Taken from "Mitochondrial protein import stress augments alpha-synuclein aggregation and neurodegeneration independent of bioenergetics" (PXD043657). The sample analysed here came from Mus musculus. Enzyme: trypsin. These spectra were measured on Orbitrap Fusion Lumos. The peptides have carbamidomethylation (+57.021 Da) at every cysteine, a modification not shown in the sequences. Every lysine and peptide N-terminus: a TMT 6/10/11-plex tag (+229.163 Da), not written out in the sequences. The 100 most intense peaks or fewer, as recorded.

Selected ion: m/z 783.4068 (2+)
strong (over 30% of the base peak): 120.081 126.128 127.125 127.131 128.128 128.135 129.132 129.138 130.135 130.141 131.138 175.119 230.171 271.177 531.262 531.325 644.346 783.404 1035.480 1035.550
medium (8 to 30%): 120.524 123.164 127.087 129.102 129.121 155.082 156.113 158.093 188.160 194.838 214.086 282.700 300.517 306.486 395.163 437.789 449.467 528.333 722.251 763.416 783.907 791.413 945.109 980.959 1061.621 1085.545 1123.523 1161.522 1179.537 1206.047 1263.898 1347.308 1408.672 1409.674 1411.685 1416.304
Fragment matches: 120.081: F immonium; 126.128: reporter ion; 127.125: reporter ion; 127.131: reporter ion; 128.128: reporter ion; 128.135: reporter ion; 129.132: reporter ion; 129.138: reporter ion; 130.135: reporter ion; 130.141: reporter ion; 131.138: reporter ion; 158.093: y1-NH3; 175.119: y1; 230.171: whole tag; 271.177: y2-NH3; 531.262: b3; 531.325: y5; 644.346: b4; 763.416: a5; 783.404: precursor^2; 783.907: precursor^2 isotope; 791.413: b5; 1035.480: b7; 1035.550: y9; 1161.522: b9-H2O; 1179.537: b9
What it could be:
- GEDLFEDSGVIR, 0.99
Formula: C65[13C]4H109N16[15N]O24
Calculated mass: 1564.7936 Da
Bonds covered: 6 of 11
Observed mass: 1564.799 Da
Stretches of unproven order: G1-D3, E6-D7, S8-G9, V10-I11